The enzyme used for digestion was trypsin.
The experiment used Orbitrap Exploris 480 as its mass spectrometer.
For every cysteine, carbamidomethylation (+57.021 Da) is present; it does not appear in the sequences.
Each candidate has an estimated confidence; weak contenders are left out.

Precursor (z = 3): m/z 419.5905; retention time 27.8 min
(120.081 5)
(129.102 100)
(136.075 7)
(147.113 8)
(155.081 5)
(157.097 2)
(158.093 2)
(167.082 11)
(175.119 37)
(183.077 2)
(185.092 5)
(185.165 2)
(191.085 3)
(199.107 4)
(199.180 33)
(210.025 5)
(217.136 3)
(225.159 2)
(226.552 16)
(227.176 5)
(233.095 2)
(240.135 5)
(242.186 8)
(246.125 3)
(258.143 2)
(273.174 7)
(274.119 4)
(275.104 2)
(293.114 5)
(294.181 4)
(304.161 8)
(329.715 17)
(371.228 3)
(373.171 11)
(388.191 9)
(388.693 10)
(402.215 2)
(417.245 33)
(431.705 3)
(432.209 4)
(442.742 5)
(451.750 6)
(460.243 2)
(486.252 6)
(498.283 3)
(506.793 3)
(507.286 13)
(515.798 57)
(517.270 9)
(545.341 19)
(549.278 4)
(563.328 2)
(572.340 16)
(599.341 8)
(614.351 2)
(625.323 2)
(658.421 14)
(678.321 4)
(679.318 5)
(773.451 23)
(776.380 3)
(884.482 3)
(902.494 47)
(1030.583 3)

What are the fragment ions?
  515.798 y8^2
  902.494 y7
  175.119 y1
  199.180 a2
  417.245 y3
  773.451 y6
  545.341 y4
  329.715 y5^2
  572.340 y9^2
  658.421 y5
  507.286 y8-NH3^2
  373.171 KED internal
  304.161 y2
  242.186 IK internal
  599.341 b5
  273.174 y4^2
  486.252 IKED internal
  451.750 y7^2
  240.135 KE-H2O internal
  442.742 y7-H2O^2
  227.176 b2
  1030.583 y8
  884.482 y7-H2O
  506.793 y8-H2O^2
  371.228 IKE internal
  158.093 y1-NH3
  258.143 KE internal

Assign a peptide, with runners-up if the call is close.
{"IIKEDLKIER": "99%"}

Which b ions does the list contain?
b2 and b5.